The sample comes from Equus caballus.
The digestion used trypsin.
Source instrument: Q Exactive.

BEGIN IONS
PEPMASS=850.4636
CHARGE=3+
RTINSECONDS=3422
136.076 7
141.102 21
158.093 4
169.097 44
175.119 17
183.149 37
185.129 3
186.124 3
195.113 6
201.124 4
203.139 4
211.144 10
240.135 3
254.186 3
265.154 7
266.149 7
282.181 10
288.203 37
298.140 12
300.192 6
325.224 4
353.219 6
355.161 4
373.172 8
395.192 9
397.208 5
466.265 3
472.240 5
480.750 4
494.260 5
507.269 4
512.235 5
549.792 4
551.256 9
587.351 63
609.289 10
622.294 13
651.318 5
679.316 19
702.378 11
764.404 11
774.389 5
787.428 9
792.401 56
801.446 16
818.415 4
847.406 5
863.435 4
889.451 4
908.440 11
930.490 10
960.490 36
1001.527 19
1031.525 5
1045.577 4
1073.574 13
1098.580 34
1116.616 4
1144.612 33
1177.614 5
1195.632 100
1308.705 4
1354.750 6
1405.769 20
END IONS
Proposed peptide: LGDQHAGLPALAPIPPAEVDGLEIR, firm
Modified residues: none; Explained intensity: 88%; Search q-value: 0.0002; Residues the ladder does not order: L1-H5, G21-E23
Peak identities: internal-PA-CO = 141.102; y1-NH3 = 158.093; internal-PA = 169.097; y1 = 175.119; internal-LP-CO = 183.149; internal-AL = 185.129; internal-PP = 195.113; internal-LP = 211.144; internal-PPA = 266.149; internal-LPA = 282.181; y2 = 288.203; internal-PAE = 298.140; internal-PALA = 353.219; internal-PPAE = 395.192; internal-PAEV = 397.208; b10-NH3 2+ = 472.240; b10 2+ = 480.750; internal-PPAEV = 494.260; internal-PAEVD = 512.235; y10 2+ = 549.792; b5 = 551.256; y5 = 587.351; internal-PPAEVD = 609.289; b6 = 622.294; a7 = 651.318; b7 = 679.316; y6 = 702.378; a8 = 764.404; b8-H2O = 774.389; b8 = 792.401; y7 = 801.446; b9 = 889.451; y8 = 930.490; b10 = 960.490; y9 = 1001.527; a11 = 1045.577; b11 = 1073.574; y10 = 1098.580; a12 = 1116.616; b12 = 1144.612; y11-H2O = 1177.614; y11 = 1195.632; y12 = 1308.705; b14 = 1354.750; y13 = 1405.769